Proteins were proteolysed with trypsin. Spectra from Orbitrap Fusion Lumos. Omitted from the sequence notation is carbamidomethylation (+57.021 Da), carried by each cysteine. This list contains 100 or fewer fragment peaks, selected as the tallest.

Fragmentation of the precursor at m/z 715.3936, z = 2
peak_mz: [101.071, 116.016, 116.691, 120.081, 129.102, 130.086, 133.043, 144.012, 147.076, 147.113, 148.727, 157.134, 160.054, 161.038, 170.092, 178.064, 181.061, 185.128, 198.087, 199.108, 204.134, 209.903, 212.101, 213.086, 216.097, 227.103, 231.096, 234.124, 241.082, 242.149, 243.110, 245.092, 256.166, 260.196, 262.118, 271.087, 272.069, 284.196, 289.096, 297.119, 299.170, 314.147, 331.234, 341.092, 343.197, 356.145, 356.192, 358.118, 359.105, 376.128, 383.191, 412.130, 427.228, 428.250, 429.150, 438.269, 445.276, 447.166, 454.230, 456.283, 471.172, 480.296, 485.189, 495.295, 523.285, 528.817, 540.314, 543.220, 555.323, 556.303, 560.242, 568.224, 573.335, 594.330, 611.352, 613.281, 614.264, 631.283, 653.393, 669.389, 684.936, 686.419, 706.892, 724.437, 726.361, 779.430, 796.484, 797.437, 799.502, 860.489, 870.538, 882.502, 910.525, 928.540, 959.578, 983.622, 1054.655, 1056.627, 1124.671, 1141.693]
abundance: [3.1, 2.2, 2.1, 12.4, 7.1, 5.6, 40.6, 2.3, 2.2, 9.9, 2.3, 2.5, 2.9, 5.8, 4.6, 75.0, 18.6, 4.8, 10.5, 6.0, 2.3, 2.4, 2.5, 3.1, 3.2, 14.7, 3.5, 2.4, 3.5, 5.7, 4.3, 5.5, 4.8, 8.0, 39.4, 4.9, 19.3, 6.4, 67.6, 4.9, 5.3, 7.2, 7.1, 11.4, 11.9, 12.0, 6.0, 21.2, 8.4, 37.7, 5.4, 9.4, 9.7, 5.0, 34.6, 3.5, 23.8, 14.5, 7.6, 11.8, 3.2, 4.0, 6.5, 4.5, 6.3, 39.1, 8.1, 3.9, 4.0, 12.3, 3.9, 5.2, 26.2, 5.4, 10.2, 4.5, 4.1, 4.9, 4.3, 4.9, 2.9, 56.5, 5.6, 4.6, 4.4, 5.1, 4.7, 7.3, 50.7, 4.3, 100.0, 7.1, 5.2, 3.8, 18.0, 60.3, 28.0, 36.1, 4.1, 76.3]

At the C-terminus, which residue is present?
K = lysine.

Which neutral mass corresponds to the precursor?
Take the m/z, subtract 1.00728, multiply what remains by 2, and you get 1428.773 Da.

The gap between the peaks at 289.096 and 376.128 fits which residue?
Gap: 87.032 | Match: serine (S) | Residue mass: 87.032

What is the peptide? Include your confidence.
CQSALAILQNALK
Confidence: almost certain, 99%
Runners-up: none in contention

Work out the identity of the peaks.
101.071 imm Q | 129.102 y1-H2O | 130.086 y1-NH3 | 133.043 a1 | 147.113 y1 | 157.134 AL-CO internal | 185.128 AL internal | 198.087 QS-H2O internal | 216.097 QS internal | 242.149 LQ internal | 243.110 QN internal | 256.166 ALA internal | 260.196 y2 | 271.087 b2-H2O | 272.069 b2-NH3 | 289.096 b2 | 299.170 NAL internal | 314.147 QNA internal | 331.234 y3 | 343.197 SALA internal | 356.192 LQN internal | 358.118 b3-H2O | 359.105 b3-NH3 | 376.128 b3 | 427.228 LQNA internal | 428.250 y4-NH3 | 429.150 b4-H2O | 445.276 y4 | 447.166 b4 | 543.220 b5-NH3 | 556.303 y5-NH3 | 573.335 y5 | 613.281 b6-H2O | 614.264 b6-NH3 | 631.283 b6 | 669.389 y6-NH3 | 686.419 y6 | 726.361 b7-H2O | 799.502 y7 | 870.538 y8 | 983.622 y9 | 1054.655 y10 | 1124.671 y11-NH3 | 1141.693 y11